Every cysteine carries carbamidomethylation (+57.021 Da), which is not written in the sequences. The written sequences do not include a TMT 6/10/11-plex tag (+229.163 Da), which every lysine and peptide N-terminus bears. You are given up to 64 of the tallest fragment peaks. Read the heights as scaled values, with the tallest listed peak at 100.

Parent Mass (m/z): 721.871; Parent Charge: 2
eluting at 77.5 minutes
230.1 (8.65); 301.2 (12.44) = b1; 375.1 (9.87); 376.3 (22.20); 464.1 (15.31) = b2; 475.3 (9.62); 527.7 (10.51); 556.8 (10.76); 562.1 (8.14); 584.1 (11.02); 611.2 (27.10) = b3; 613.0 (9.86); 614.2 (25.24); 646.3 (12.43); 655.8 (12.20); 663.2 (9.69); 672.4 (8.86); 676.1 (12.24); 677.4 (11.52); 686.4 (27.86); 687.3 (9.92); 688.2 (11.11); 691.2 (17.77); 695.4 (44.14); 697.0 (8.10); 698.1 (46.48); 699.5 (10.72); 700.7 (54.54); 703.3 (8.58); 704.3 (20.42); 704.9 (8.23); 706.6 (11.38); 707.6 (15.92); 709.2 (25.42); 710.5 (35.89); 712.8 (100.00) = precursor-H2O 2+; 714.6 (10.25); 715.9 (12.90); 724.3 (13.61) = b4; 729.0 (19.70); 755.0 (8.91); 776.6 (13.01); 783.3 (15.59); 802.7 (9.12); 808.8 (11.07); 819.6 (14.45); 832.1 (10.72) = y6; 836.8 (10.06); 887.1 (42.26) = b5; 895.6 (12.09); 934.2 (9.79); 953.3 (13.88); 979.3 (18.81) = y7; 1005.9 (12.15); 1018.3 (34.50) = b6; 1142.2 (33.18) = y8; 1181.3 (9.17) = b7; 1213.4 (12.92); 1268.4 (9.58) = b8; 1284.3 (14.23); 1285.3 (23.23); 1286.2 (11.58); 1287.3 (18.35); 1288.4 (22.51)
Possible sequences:
- AYFLYMYSR	99%
Mods: only the fixed ones | Monoisotopic mass: 1441.7267 Da | Bonds covered: 8 of 8 | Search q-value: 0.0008 | Protein match: Cell division cycle protein 23 homolog (Cdc23, Q8BGZ4) | Species: Mus musculus

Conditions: The biological material was derived from Mus musculus. The proteins underwent trypsin digestion. For these spectra the fragmentation method was CID. Low-resolution MS/MS; allow 0.5 m/z on fragment masses.